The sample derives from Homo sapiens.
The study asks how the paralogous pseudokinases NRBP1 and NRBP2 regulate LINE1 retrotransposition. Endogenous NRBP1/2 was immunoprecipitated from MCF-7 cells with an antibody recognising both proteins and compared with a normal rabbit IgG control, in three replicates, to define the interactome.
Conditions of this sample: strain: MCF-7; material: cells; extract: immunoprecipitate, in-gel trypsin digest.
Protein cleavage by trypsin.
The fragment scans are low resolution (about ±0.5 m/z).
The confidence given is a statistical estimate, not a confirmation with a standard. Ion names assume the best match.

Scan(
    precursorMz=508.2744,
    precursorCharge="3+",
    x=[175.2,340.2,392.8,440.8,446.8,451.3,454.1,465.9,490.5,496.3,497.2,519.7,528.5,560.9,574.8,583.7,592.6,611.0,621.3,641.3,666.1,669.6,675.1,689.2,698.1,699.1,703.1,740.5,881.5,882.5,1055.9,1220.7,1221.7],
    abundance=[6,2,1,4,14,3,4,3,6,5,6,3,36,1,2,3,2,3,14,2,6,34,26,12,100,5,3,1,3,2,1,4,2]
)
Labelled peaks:
175.2: y1 +R
528.5: y9^2
621.3: y11^2 +GQ
669.6: y12^2 +P
446.8: y12^3
698.1: y13^2 +G
465.9: y13^3
340.2: b4
675.1: b13^2
451.3: b5-NH3
689.2: y13-H2O^2 or y13-NH3^2
Putative peptide: KGPGQPSSPQRLDR
Posterior probability: 99%
Mods: none | Calculated mass: 1521.8012 Da | Error: +0.1 ppm | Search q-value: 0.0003 | Taxon: Homo sapiens | Neutral mass: 1521.801 Da